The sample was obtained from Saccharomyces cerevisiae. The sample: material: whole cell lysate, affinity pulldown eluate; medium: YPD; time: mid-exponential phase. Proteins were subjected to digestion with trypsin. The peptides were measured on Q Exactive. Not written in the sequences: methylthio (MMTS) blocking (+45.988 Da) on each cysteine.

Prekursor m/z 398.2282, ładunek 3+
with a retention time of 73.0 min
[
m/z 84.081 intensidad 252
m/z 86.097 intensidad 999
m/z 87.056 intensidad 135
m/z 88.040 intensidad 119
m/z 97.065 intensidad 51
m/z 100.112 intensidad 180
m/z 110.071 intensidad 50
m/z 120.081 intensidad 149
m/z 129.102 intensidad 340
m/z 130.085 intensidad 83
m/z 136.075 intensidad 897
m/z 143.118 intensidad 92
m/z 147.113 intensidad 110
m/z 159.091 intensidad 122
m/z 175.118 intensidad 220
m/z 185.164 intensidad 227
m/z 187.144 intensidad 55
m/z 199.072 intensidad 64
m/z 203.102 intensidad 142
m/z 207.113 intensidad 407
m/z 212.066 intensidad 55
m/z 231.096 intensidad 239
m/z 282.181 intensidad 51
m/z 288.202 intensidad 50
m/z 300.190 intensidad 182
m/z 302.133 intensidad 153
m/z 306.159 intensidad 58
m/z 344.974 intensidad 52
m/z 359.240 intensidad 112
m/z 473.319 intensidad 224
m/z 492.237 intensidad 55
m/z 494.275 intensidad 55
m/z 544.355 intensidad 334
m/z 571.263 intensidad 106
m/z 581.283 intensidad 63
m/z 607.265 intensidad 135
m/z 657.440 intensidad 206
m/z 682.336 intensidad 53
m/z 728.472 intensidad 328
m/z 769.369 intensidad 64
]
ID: AYTEALAGLRK 0.99
PTMs: none
Monoisotopic mass: 1191.6612 Da
Cleavages seen: 5 of 10
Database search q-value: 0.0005
Measured neutral mass: 1191.663 Da
Order not fixed by the main ion series: A1-E4, G8-R10
Ion assignments:
84.08,imm(K-NH3)
86.10,imm(L/I)
129.10,y(1)-H2O
130.09,y(1)-NH3
136.08,imm(Y)
147.11,y(1)
203.10,internal-TE-CO
207.11,a(2)
231.10,internal-TE
302.13,internal-TEA
473.32,y(4)
544.36,y(5)
657.44,y(6)
728.47,y(7)